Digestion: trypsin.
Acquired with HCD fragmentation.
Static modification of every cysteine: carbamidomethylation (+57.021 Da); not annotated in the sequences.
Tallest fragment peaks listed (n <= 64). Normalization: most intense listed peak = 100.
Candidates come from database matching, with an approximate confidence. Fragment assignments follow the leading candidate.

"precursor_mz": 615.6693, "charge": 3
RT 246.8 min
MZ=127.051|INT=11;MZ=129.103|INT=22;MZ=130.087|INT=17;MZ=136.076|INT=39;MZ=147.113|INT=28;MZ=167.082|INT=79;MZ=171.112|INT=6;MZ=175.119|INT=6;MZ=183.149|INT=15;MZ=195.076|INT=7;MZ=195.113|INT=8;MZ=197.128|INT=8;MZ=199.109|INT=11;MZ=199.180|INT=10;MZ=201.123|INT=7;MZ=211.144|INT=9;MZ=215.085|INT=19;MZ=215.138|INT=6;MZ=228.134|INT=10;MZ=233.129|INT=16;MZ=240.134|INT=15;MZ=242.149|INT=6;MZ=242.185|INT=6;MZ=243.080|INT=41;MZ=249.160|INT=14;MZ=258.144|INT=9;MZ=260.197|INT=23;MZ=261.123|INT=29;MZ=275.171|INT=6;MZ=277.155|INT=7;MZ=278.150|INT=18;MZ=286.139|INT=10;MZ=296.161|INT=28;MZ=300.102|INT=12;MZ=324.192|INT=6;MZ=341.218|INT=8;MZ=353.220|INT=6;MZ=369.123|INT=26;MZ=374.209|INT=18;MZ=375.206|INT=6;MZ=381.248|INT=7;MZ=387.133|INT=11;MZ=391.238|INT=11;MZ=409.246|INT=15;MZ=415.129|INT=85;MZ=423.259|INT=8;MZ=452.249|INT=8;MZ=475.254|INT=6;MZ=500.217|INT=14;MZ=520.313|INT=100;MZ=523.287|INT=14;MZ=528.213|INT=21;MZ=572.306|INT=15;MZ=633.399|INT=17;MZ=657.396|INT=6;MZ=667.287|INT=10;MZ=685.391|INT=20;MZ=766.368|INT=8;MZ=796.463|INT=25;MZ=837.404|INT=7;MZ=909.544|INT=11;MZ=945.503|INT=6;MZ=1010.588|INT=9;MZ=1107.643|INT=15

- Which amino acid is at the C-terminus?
  The residue is lysine (K).

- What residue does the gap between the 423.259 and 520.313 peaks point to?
  The interval measures 97.054 and matches proline (P), residue mass 97.053.

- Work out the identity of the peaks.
  y1 = 147.113; y2 = 260.197; y3 = 423.259; y4 = 520.313; y5 = 633.399; y6 = 796.463; y7 = 909.544; y8 = 1010.588; y9 = 1107.643; b2 = 243.080; b3 = 300.102; b4 = 415.129; b5 = 528.213; y1-H2O = 129.103; y1-NH3 = 130.087; y2-H2O = 242.185; a2 = 215.085; a4 = 387.133; a5 = 500.217; internal PT-CO = 171.112; internal LP-CO = 183.149; internal PP = 195.113; internal TI-H2O = 197.128; internal PT = 199.109; internal LP = 211.144; internal TI = 215.138; internal PY-CO = 233.129; internal IY-CO = 249.160; internal PY = 261.123; internal IY = 277.155; internal PPT-H2O = 278.150; internal GDL = 286.139; internal PPT = 296.161; internal YIP = 374.209; internal LPPT = 409.246; internal PTIY = 475.254; internal PPTIY = 572.306; internal PPTIYI = 685.391; imm. Y = 136.076

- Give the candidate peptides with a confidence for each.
  (-17.03)-QMGDLLPPTIYIPYLK, 99%

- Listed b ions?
  b2, b3, b4 and b5.

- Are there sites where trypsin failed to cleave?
  The peptide contains none.